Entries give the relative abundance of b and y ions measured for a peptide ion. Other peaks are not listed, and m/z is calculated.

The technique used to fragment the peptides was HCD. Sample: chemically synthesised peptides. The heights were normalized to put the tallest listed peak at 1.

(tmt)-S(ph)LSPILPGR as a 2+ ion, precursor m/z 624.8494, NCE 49
175.119 = 1.00 y1
232.140 = 0.06 y2
329.193 = 0.82 y3
397.169 = 0.17 b1
442.277 = 0.21 y4
555.361 = 0.07 y5
597.285 = 0.03 b3
652.414 = 0.28 y6
739.446 = 0.10 y7
852.530 = 0.06 y8

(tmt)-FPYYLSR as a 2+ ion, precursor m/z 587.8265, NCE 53
175.119 = 0.54 y1
262.151 = 0.11 y2
375.235 = 0.06 y3
377.239 = 1.00 b1
474.291 = 0.19 b2
538.298 = 0.06 y4
637.355 = 0.19 b3
701.362 = 0.03 y5
798.414 = 0.06 y6
800.418 = 0.01 b4

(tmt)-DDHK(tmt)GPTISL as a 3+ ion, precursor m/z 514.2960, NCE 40
110.071 = 0.30 imm H
132.102 = 0.27 y1
219.134 = 0.35 y2
299.145 = 0.46 b3^2
345.197 = 0.30 b1
460.224 = 0.89 b2
477.774 = 0.93 b4^2
506.285 = 1.00 b5^2
541.332 = 0.05 y8^2
554.811 = 0.07 b6^2
605.335 = 0.17 b7^2
661.877 = 0.02 b8^2

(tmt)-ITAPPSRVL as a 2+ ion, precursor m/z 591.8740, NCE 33
132.102 = 0.04 y1
231.170 = 0.14 y2
334.708 = 0.02 y6^2
343.254 = 0.72 b1
387.271 = 0.02 y3
444.302 = 0.30 b2
476.793 = 1.00 b7^2
515.339 = 0.88 b3
526.327 = 0.30 b8^2
571.356 = 0.06 y5
612.392 = 0.06 b4
668.409 = 0.46 y6
739.446 = 0.15 y7
796.477 = 0.06 b6
840.494 = 0.55 y8

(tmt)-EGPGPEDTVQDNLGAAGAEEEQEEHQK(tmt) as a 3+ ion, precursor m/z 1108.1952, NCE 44
321.200 = 0.03 y3^2
359.213 = 0.39 b1
376.276 = 0.41 y1
416.234 = 0.42 b2
504.334 = 0.46 y2
513.287 = 0.11 b3
570.308 = 1.00 b4
641.393 = 0.30 y3
667.361 = 0.03 b5
770.436 = 0.11 y4
796.404 = 0.36 b6
899.478 = 0.07 y5
911.431 = 0.84 b7
1012.478 = 0.42 b8
1027.537 = 0.03 y6
1111.547 = 0.19 b9
1156.580 = 0.03 y7
1239.605 = 0.05 b10
1285.622 = 0.02 y8
1354.632 = 0.07 b11
1468.675 = 0.04 b12
1542.723 = 0.01 y11

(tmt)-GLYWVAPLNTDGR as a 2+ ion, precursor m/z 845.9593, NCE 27
175.119 = 0.05 y1
232.140 = 1.00 y2
287.192 = 0.10 b1
347.167 = 0.03 y3
400.276 = 0.31 b2
448.215 = 0.03 y4
562.258 = 0.03 y5
563.339 = 0.36 b3
675.342 = 0.01 y6
749.418 = 0.34 b4
772.395 = 0.37 y7
843.432 = 0.43 y8
848.487 = 0.48 b5
919.524 = 0.62 b6
942.500 = 0.27 y9
1128.580 = 0.26 y10
1291.643 = 0.22 y11
1344.751 = 0.02 b10
1404.727 = 0.04 y12
1459.778 = 0.50 b11
1516.800 = 0.03 b12

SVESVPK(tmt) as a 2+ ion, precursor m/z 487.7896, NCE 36
187.108 = 0.28 b2
316.150 = 0.05 b3
376.276 = 0.09 y1
403.182 = 0.03 b4
473.328 = 1.00 y2
572.397 = 0.03 y3
659.429 = 0.04 y4
788.472 = 0.04 y5

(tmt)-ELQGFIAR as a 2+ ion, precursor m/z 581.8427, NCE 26
175.119 = 1.00 y1
246.156 = 0.08 y2
359.213 = 0.41 b1
472.297 = 0.13 b2
563.330 = 0.12 y5
600.355 = 0.20 b3
657.377 = 0.18 b4
691.389 = 0.14 y6
804.445 = 0.60 b5
917.529 = 0.36 b6
988.567 = 0.41 b7